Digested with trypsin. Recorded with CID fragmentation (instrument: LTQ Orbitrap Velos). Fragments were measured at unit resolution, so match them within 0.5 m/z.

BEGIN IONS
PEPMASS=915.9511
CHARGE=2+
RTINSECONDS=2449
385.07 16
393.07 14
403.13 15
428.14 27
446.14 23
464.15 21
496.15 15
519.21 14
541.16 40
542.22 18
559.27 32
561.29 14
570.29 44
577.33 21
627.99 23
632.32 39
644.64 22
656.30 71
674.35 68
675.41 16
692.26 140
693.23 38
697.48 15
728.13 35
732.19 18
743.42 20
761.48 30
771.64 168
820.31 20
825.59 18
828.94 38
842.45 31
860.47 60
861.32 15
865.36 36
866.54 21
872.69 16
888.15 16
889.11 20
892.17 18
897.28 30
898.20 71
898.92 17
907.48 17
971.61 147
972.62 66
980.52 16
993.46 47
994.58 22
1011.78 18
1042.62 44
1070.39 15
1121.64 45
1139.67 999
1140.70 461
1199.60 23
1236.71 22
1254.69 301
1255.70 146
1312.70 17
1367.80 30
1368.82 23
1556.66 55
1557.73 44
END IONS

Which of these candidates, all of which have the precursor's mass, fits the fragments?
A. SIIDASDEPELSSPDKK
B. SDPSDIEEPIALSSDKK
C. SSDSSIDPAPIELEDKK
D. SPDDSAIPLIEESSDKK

The answer is C.

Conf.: 0.99
Fragment matches: 446.14 [b5-H2O] | 464.15 [b5] | 559.27 [b6-H2O] | 570.29 [y10²⁺] | 577.33 [b6] | 627.99 [y11²⁺] | 632.32 [y5] | 674.35 [b7-H2O] | 675.41 [b7-H2O 13C] | 692.26 [b7] | 693.23 [b7 13C] | 728.13 [y13²⁺] | 743.42 [y6-H2O] | 761.48 [y6] | 771.64 [y14²⁺] | 828.94 [y15²⁺] | 842.45 [b9-H2O] | 860.47 [b9] | 861.32 [b9 13C] | 971.61 [y8] | 972.62 [y8 13C] | 1042.62 [y9] | 1121.64 [y10-H2O] | 1139.67 [y10] | 1140.70 [y10 13C] | 1199.60 [b12] | 1236.71 [y11-H2O] | 1254.69 [y11] | 1255.70 [y11 13C] | 1312.70 [b13] | 1367.80 [y12] | 1368.82 [y12 13C] | 1556.66 [b15] | 1557.73 [b15 13C]